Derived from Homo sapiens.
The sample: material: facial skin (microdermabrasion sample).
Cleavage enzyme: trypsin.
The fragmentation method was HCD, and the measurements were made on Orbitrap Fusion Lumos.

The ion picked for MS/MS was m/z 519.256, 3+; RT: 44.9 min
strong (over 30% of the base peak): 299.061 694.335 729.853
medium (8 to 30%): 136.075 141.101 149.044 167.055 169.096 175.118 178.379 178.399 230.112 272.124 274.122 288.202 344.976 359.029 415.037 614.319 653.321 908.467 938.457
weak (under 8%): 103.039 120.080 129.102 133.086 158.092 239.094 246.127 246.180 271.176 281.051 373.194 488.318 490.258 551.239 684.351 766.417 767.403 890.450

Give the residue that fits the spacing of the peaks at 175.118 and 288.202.
A gap of 113.084 fits leucine or isoleucine (L/I), residue mass 113.084.

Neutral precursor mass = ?
It is 1554.746 Da, since (m/z − 1.00728) × 3 gives that value.

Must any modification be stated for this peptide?
Yes. The peptide carries the following: carbamidomethylation on C3 and carbamidomethylation on C7.

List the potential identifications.
PAC(+57.02)YRPC(+57.02)YSILR (secure)

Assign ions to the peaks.
Imm-Y 136.075
a2 141.101
y1-NH3 158.092
b2 169.096
y1 175.118
y2-NH3 271.176
y2 288.202
y4 488.318
AC(+57.02)YR internal 551.239
y9++ 614.319
y10++ 694.335
y11++ 729.853
y7-H2O 890.450
y7 908.467

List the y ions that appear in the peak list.
y1, y2, y4, y7, y9, y10 and y11.

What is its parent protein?
Keratin-associated protein 16-1 (KRTAP16-1, A8MUX0), residues 423 to 434.

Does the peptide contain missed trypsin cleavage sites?
No missed sites.

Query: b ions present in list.
b2.